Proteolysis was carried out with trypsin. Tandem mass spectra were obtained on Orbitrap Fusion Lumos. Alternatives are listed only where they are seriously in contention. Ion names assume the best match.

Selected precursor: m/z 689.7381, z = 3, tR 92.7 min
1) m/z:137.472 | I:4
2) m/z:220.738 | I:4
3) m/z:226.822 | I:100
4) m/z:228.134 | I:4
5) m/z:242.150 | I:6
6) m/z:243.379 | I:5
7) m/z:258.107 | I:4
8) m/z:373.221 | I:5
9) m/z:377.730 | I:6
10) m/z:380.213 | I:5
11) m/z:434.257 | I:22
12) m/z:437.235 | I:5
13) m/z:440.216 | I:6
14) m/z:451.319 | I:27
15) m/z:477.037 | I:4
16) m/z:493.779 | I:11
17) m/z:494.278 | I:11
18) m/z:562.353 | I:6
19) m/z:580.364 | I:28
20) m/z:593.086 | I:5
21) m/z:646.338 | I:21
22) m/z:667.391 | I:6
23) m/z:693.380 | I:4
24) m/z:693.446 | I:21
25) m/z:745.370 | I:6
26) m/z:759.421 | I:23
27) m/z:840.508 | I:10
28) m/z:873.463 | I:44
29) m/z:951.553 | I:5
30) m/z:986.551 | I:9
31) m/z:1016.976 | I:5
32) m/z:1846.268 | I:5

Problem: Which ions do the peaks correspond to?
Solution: 451.319 -> y1, 580.364 -> y2, 693.446 -> y3, 840.508 -> y4, 434.257 -> b1, 646.338 -> b3, 759.421 -> b4, 873.463 -> b5, 986.551 -> b6, 562.353 -> y2-H2O, 951.553 -> y5-NH3, 228.134 -> LN internal, 242.150 -> LQ internal, 440.216 -> PDLN internal

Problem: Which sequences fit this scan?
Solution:
1) [TMTpro]-EPDLNLLQFLQ[Deamidated]K[TMTpro]	99%